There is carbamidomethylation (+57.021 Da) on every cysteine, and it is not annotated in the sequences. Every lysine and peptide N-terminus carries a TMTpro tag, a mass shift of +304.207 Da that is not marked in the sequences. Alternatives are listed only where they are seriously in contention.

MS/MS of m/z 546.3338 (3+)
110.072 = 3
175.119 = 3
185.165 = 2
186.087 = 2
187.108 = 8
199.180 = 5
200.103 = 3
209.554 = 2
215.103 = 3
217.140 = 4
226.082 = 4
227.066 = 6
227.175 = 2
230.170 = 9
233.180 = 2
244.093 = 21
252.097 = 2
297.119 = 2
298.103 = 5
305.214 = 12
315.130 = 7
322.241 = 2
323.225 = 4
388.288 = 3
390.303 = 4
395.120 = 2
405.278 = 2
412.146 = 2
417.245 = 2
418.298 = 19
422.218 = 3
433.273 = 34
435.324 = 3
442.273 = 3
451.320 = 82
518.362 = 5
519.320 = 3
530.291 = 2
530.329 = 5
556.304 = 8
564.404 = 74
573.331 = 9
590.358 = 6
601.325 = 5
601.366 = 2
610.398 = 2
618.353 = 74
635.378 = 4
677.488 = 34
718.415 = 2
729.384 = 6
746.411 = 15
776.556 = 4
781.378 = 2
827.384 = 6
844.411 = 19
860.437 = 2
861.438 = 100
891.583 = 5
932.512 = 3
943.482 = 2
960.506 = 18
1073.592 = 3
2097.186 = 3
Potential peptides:
#1 QNAQDVLLK: 0.99
Mods: only the fixed ones
Elemental formula: C60[13C]14H127N15[15N]4O21
Precursor mass error: -0.6 ppm
Intensity explained: 80%
Cleavages seen: 7 of 8
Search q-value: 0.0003
Protein: Laminin subunit beta-1 isoform X1 (LAMB1, A0A9F2N2G9)
Residues: 1476-1484
Taxon: Python bivittatus
Stretches of unproven order: N2-A3
Peaks accounted for: 186.09 [internal-NA] | 187.11 [internal-DV-CO] | 199.18 [internal-LL-CO] | 200.10 [internal-AQ] | 215.10 [internal-DV] | 227.18 [internal-LL] | 244.09 [internal-QD] | 305.21 [whole tag] | 315.13 [internal-AQD] | 405.28 [a1+] | 433.27 [b1+] | 451.32 [y1+] | 519.32 [a2+] | 530.29 [b2-NH3+] | 564.40 [y2+] | 590.36 [a3+] | 601.33 [b3-NH3+] | 618.35 [b3+] | 677.49 [y3+] | 718.42 [a4+] | 729.38 [b4-NH3+] | 746.41 [b4+] | 776.56 [y4+] | 844.41 [b5-NH3+] | 861.44 [b5+] | 891.58 [y5+] | 932.51 [a6+] | 943.48 [b6-NH3+] | 960.51 [b6+] | 1073.59 [b7+]

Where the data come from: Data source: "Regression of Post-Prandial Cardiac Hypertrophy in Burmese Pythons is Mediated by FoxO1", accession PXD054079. Taxon: Python bivittatus. The sample: material: heart ventricle tissue; mixed: pooled feeding timepoints (TMT multiplex). The peptides come from proteins digested with trypsin. These spectra were measured on Q Exactive HF-X. Fragment peaks have been charge-reduced to 1+ wherever their charge could be determined.